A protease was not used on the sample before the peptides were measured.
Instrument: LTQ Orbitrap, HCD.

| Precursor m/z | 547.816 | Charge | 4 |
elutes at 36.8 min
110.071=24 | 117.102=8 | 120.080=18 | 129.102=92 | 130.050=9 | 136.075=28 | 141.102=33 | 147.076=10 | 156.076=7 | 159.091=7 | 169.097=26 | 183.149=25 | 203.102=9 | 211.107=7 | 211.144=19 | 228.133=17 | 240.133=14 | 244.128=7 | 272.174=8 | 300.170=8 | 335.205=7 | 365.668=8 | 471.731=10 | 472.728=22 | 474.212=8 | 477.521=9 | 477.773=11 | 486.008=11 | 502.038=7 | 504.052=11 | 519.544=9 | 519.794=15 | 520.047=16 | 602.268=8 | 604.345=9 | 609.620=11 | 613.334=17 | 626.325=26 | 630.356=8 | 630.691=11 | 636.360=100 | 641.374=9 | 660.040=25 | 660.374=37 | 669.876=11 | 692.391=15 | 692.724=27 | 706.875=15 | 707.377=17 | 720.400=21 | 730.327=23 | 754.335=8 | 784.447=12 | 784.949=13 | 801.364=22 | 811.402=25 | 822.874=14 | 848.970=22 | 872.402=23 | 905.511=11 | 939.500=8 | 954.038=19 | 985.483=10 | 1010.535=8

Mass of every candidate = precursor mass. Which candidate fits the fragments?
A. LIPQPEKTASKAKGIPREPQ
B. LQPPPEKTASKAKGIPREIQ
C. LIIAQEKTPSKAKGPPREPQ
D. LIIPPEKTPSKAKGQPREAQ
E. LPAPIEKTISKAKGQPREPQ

Selected: E, LPAPIEKTISKAKGQPREPQ. Compare the matched b and y ions: 5 for A, 2 for B, 4 for C, 2 for D and 17 for E.

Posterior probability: 99%
Assigned peaks: [(130.05, "y1-NH3"), (147.08, "y1"), (183.15, "a2"), (211.14, "b2"), (244.13, "y2"), (477.52, "y17⁴⁺"), (477.77, "y17⁴⁺ isotope"), (519.54, "y19⁴⁺"), (519.79, "y19⁴⁺ isotope"), (520.05, "y19⁴⁺ 2nd isotope"), (613.33, "y11²⁺"), (626.33, "y5"), (636.36, "y17³⁺"), (660.04, "y18³⁺"), (660.37, "y18³⁺ isotope"), (669.88, "y12²⁺"), (692.39, "y19³⁺"), (692.72, "y19³⁺ isotope"), (720.40, "y13²⁺"), (784.45, "y14²⁺"), (784.95, "y14²⁺ isotope"), (811.40, "y7"), (848.97, "y15²⁺"), (905.51, "y16²⁺"), (939.50, "y8"), (954.04, "y17²⁺"), (1010.54, "y9")]